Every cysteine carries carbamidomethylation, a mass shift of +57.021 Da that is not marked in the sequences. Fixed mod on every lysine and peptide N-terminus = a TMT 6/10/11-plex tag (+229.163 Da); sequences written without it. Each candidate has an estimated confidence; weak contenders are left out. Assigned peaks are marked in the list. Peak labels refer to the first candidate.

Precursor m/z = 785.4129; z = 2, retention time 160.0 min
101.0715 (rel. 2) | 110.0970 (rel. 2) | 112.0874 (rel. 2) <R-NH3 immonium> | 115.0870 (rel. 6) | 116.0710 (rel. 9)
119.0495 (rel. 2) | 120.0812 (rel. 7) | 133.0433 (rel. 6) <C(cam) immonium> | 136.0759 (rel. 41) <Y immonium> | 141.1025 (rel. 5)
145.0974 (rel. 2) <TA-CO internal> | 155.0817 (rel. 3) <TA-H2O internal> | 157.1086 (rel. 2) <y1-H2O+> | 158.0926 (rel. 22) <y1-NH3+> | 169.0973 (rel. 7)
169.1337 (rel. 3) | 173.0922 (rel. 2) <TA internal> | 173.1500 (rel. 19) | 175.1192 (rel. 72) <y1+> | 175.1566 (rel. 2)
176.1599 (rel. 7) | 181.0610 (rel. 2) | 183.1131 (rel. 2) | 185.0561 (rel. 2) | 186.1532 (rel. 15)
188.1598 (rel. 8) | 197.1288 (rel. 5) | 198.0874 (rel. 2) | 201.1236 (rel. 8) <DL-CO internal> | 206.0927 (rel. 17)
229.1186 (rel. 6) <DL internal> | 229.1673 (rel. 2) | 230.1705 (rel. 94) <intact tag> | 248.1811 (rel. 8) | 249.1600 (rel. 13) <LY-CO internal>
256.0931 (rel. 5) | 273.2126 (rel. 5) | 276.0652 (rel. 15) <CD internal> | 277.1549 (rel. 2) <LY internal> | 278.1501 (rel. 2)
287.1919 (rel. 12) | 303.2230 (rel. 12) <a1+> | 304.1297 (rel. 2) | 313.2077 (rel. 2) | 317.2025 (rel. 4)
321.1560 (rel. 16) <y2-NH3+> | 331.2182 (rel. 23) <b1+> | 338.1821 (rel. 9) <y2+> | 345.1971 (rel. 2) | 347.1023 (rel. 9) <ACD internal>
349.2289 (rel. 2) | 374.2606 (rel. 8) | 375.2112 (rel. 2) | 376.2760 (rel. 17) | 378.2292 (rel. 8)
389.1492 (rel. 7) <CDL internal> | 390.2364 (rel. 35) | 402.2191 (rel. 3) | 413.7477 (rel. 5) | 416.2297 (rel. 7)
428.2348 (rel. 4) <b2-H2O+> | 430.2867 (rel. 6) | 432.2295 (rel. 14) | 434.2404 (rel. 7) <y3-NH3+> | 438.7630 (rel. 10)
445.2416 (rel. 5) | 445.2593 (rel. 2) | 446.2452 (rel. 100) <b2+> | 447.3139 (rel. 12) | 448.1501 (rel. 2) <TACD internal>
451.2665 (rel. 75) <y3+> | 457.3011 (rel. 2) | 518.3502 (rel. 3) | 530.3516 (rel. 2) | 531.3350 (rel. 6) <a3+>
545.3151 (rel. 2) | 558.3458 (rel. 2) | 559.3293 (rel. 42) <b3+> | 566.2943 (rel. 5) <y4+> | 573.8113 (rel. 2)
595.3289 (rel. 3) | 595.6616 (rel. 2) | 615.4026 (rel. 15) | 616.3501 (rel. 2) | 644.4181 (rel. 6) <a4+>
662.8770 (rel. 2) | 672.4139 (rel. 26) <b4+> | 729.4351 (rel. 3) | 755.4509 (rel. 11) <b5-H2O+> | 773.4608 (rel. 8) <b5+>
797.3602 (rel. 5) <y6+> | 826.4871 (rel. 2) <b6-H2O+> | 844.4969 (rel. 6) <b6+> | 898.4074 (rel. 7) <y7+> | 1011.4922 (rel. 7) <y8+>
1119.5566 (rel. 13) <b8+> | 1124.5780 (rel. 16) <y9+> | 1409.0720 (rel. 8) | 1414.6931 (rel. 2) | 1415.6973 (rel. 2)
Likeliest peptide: TDLLTACDLYR - secure
Theoretical neutral mass: 1568.8071 Da | Precursor mass error: +2.6 ppm | Intensity explained: 67% | Bonds covered: 10 of 10 | Protein's organism: Emiliania huxleyi | Neutral mass: 1568.811 Da | Order not fixed by the main ion series: none

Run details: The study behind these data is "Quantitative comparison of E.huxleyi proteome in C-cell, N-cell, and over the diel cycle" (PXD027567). The specimen is from Emiliania huxleyi. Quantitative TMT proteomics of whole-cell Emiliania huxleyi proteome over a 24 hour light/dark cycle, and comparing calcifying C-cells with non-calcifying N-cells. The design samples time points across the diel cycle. The peptides come from proteins digested with trypsin. The spectra come from Q Exactive HF, and fragmentation was by HCD.